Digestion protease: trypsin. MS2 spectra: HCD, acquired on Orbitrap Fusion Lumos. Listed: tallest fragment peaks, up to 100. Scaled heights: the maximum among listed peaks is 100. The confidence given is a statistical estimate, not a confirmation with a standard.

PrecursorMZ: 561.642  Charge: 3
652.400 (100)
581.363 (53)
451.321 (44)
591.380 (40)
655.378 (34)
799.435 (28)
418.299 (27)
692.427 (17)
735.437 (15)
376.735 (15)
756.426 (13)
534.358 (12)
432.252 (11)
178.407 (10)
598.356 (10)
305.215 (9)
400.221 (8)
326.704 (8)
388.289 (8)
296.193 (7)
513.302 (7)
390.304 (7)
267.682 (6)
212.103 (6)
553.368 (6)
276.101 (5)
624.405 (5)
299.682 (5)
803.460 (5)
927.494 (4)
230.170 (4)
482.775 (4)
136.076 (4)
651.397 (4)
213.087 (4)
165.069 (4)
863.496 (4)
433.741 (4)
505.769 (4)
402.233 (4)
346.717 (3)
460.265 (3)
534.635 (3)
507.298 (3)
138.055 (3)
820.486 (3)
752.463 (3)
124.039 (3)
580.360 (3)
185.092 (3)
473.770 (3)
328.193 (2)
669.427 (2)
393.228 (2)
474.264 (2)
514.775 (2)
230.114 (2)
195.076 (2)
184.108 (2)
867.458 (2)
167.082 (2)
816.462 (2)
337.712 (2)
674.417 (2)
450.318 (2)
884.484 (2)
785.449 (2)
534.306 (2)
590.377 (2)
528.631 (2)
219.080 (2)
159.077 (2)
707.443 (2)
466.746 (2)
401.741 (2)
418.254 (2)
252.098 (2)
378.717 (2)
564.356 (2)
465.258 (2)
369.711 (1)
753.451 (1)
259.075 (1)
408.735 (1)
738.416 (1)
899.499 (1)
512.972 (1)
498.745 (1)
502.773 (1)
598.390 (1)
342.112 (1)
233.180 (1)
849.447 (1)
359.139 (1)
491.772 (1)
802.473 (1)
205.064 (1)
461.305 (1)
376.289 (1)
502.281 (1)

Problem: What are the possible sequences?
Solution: (tmtpro)-LYAM(ox)QTGM(ox)K(tmtpro), probability 0.99

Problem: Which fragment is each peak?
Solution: 652.400 [b3]; 581.363 [b2]; 451.321 [y1]; 591.380 [y3-CH4SO]; 655.378 [y3]; 799.435 [b4]; 418.299 [b1]; 692.427 [y4-CH4SO]; 735.437 [b4-CH4SO]; 756.426 [y4]; 534.358 [y2-CH4SO]; 598.356 [y2]; 305.215 [intact tag]; 296.193 [y3-CH4SO^2+]; 390.304 [a1]; 267.682 [y2-CH4SO^2+]; 212.103 [internal QT-H2O]; 553.368 [a2]; 276.101 [internal M(ox)Q]; 624.405 [a3]; 299.682 [y2^2+]; 927.494 [b5]; 136.076 [immonium Y]; 863.496 [b5-CH4SO]; 433.741 [y5-H2O^2+]; 346.717 [y4-CH4SO^2+]; 820.486 [y5-CH4SO]; 328.193 [y3^2+]; 230.114 [internal QT]; 867.458 [y5-NH3]; 884.484 [y5]; 219.080 [internal AM(ox)]; 159.077 [internal TG]; 378.717 [y4^2+]; 369.711 [y4-H2O^2+]; 738.416 [y4-H2O]; 899.499 [a5]; 205.064 [internal GM(ox)]